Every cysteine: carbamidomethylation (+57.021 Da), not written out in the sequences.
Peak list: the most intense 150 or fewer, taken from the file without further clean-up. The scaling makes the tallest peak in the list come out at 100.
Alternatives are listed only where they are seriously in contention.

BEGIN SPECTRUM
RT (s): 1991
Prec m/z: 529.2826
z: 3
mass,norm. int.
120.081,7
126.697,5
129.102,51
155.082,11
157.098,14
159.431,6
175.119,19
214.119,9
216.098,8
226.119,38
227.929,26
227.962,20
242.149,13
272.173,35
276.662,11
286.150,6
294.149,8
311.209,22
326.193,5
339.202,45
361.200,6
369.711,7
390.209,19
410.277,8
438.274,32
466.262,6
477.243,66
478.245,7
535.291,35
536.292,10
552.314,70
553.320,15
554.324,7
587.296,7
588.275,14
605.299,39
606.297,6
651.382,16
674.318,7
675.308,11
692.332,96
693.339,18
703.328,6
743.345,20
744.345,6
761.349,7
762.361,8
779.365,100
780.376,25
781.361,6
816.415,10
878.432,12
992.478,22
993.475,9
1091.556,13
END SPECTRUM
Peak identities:
175.119,y1
390.209,y3
477.243,y4
605.299,y5
692.332,y6
779.365,y7
878.432,y8
992.478,y9
1091.556,y10
157.098,b2
286.150,y2-17
587.296,y5-18
588.275,y5-17
294.149,y5-18^2+
674.318,y6-18
675.308,y6-17
761.349,y7-18
129.102,a2
155.082,internal PG
214.119,internal VN
216.098,internal SQ
226.119,internal PGA
242.149,internal GAI
339.202,internal PGAI
438.274,internal PGAIV
552.314,internal PGAIVN
478.245,y4 isotope
553.320,internal PGAIVN isotope
554.324,internal PGAIVN 2nd isotope
693.339,y6 isotope
993.475,y9 isotope
Proposed sequence: GVPGAIVNVSSQSSQR
Match probability: 0.99
Next best: nothing close
Chemical formula: C65H112N22O24
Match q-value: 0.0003
Order not fixed by the main ion series: G1-V2, P3-I6, S14-Q15

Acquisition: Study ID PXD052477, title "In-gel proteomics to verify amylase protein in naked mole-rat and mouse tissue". The study's record names Mus musculus and Heterocephalus glaber. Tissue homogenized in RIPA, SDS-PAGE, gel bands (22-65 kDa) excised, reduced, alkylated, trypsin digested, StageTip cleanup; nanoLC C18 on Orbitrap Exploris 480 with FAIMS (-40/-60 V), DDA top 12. The sample: extract: in-gel tryptic digest. Protein cleavage by trypsin. Tandem mass spectra were obtained on Orbitrap Exploris 480 by means of HCD fragmentation.